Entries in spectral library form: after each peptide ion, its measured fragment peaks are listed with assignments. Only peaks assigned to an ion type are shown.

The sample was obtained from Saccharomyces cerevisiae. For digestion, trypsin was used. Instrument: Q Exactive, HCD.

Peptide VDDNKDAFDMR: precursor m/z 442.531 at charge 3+
120.081: 18 = immonium F
158.092: 2 = y1-NH3
175.118: 19 = y1
187.107: 15 = a2
203.066: 2 = int(DD-CO)
215.102: 9 = b2
231.060: 3 = int(DD)
243.145: 3 = int(NK)
289.130: 2 = y2-NH3
306.158: 100 = y2
358.172: 5 = int(DNK)
421.184: 11 = y3
473.196: 4 = int(DDNK)
498.725: 10 = y8²⁺
556.243: 2 = y9²⁺
568.253: 13 = y4
605.247: 6 = y10-NH3²⁺
613.754: 16 = y10²⁺
639.289: 21 = y5
754.315: 44 = y6
882.406: 6 = y7
Confidence in the match: 99%

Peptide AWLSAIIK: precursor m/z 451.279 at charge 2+
84.081: 11 = immonium K-NH3
86.097: 70 = immonium L/I
147.112: 15 = y1
159.091: 29 = immonium W
230.128: 73 = a2
258.123: 72 = b2
260.195: 28 = y2
272.160: 15 = int(LSA)
385.243: 25 = int(LSAI)
407.245: 10 = y7-NH3²⁺
531.347: 41 = y5
644.434: 100 = y6
Confidence in the match: 95%